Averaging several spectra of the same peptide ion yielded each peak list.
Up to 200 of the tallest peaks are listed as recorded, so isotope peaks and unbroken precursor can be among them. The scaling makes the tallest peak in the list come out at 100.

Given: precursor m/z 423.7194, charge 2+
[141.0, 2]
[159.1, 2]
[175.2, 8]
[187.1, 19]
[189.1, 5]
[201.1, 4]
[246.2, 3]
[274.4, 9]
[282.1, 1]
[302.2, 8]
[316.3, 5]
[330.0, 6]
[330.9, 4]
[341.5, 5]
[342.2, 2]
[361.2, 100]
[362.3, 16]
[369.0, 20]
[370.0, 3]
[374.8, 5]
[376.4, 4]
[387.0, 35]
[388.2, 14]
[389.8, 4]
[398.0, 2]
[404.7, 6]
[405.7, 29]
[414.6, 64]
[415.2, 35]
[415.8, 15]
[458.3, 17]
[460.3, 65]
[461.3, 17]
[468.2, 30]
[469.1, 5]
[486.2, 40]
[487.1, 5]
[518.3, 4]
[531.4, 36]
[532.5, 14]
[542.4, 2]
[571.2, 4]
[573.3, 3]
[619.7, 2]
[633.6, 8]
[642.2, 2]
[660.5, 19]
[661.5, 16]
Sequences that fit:
- ADEAVSVR	0.99
Modifications: none; Elemental formula: C34H59N11O14; Theoretical neutral mass: 845.4243 Da; Organism: Escherichia coli; Order not fixed by the main ion series: A1-D2
Fragment assignments: 159.1: a2; 175.2: y1; 187.1: b2; 274.4: y2; 361.2: y3; 362.3: y3 isotope; 414.6: precursor-H2O++; 458.3: a5; 460.3: y4; 461.3: y4 isotope; 468.2: b5-H2O; 469.1: b5-H2O isotope; 486.2: b5; 487.1: b5 isotope; 531.4: y5; 532.5: y5 isotope; 573.3: b6; 660.5: y6

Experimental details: Sample organism: Escherichia coli. Dissociation method: CID. MS2 resolution: low (0.5 m/z tolerance).